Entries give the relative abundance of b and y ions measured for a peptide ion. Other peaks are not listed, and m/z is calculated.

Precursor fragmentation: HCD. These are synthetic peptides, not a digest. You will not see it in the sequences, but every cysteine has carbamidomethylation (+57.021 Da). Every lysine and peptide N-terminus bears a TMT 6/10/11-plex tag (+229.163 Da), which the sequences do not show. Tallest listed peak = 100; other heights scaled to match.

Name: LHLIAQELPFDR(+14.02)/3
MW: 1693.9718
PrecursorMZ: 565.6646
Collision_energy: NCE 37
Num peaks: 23
189.135 32 y1+
240.660 19 b2++
274.645 12 y4++
297.202 31 b3++
304.162 3 y2+
343.254 17 b1+
353.744 17 b4++
389.263 17 b5++
451.230 8 y3+
453.292 11 b6++
480.313 100 b2+
517.813 8 b7++
548.283 59 y4+
593.397 54 b3+
661.367 17 y5+
706.481 14 b4+
777.518 10 b5+
790.409 15 y6+
905.577 2 b6+
918.468 8 y7+
989.505 15 y8+
1034.620 2 b7+
1102.589 2 y9+

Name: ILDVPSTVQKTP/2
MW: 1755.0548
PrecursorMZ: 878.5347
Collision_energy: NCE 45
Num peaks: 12
116.071 1 y1+
343.254 41 b1+
456.338 15 b2+
571.365 100 b3+
574.376 5 y3+
670.434 14 b4+
702.435 3 y4+
767.486 1 b5+
801.503 1 y5+
854.518 2 b6+
955.566 2 b7+
1086.636 2 y8+

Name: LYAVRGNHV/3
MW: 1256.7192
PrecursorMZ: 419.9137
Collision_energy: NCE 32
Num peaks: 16
118.086 15 y1+
255.145 7 y2+
343.254 14 b1+
416.766 7 b5++
426.210 3 y4+
445.276 6 b6++
458.243 2 y8++
502.298 100 b7++
506.318 14 b2+
570.827 16 b8++
577.355 15 b3+
582.311 1 y5+
676.423 3 b4+
752.416 2 y7+
915.480 2 y8+
1003.589 1 b7+

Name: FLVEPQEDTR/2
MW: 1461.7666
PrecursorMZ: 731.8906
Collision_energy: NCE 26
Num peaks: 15
175.119 5 y1+
276.167 100 y2+
377.239 16 b1+
391.194 5 y3+
490.323 15 b2+
589.391 16 b3+
718.434 48 b4+
745.348 30 y6+
874.390 10 y7+
943.545 3 b6+
973.458 12 y8+
1072.588 6 b7+
1086.543 15 y9+
1187.615 66 b8+
1288.662 3 b9+

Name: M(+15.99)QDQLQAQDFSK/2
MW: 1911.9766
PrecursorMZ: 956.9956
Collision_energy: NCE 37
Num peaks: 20
376.276 44 y1+
377.206 12 b1+
463.308 41 y2+
505.264 4 b2+
610.376 100 y3+
620.291 18 b3+
725.403 35 y4+
748.350 10 b4+
853.462 32 y5+
861.434 7 b5+
924.499 75 y6+
989.492 7 b6+
1052.557 28 y7+
1060.529 2 b7+
1165.641 18 y8+
1188.588 2 b8+
1293.700 24 y9+
1303.615 4 b9+
1408.727 8 y10+
1536.786 6 y11+

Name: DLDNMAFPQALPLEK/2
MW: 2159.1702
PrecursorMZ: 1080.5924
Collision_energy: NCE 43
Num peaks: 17
345.197 73 b1+
376.276 53 y1+
458.281 19 b2+
505.318 30 y2+
573.308 100 b3+
618.402 9 y3+
687.351 98 b4+
715.455 98 y4+
818.392 73 b5+
828.539 12 y5+
889.429 66 b6+
899.576 6 y6+
1036.497 28 b7+
1124.688 7 y8+
1133.550 1 b8+
1261.608 3 b9+
1332.646 1 b10+

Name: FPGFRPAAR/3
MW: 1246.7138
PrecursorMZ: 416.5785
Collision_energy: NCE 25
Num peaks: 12
175.119 35 y1+
207.627 18 y4++
317.193 6 y3+
377.239 28 b1+
387.722 4 y7++
414.246 100 y4+
417.745 54 b5++
436.248 33 y8++
501.790 15 b7++
531.313 36 b3+
537.308 45 b8++
678.381 11 b4+